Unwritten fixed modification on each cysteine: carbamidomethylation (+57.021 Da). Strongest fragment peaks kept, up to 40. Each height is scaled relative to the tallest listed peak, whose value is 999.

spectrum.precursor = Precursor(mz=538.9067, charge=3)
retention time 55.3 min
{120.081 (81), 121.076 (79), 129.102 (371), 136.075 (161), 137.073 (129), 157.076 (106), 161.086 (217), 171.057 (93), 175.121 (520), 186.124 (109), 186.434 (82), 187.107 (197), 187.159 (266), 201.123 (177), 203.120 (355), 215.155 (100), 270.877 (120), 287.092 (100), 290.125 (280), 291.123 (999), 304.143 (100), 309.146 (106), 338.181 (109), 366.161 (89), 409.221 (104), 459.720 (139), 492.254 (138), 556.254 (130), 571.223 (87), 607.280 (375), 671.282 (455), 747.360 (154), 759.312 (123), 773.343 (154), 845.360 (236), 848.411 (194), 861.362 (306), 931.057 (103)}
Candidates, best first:
1) VGKDDTDNVDM(+15.99)AYR	99%
Modifications: oxidation on M11; Elemental formula: C65H103N19O27S; Error: -0.5 ppm; Intensity explained: 35%; Precursor neutral mass: 1613.698 Da; Residues whose order the peaks leave open: V1-D7
Assignments:
{120.081 (81) (none), 121.076 (79) (none), 129.102 (371) (a2+), 136.075 (161) (Y immonium), 137.073 (129) (none), 157.076 (106) (none), 161.086 (217) (none), 171.057 (93) (none), 175.121 (520) (y1+), 186.124 (109) (none), 186.434 (82) (none), 187.107 (197) (none), 187.159 (266) (none), 201.123 (177) (none), 203.120 (355) (none), 215.155 (100) (none), 270.877 (120) (none), 287.092 (100) (none), 290.125 (280) (none), 291.123 (999) (none), 304.143 (100) (none), 309.146 (106) (none), 338.181 (109) (y2+), 366.161 (89) (b7++), 409.221 (104) (y3+), 459.720 (139) (none), 492.254 (138) (y4-CH4SO+), 556.254 (130) (y4+), 571.223 (87) (none), 607.280 (375) (y5-CH4SO+), 671.282 (455) (y5+), 747.360 (154) (none), 759.312 (123) (none), 773.343 (154) (none), 845.360 (236) (b8+), 848.411 (194) (none), 861.362 (306) (none), 931.057 (103) (none)}

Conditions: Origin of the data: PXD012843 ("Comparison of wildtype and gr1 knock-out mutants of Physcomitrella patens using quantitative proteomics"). Sample origin: Physcomitrium patens. Conditions of this sample: material: protonema; treatment: low light; mixed genotypes: wild type background (plastid roGFP2 sensor line) and gr1 knockout. The enzyme used for digestion was trypsin. Fragment spectra were generated by HCD and measured on Q Exactive.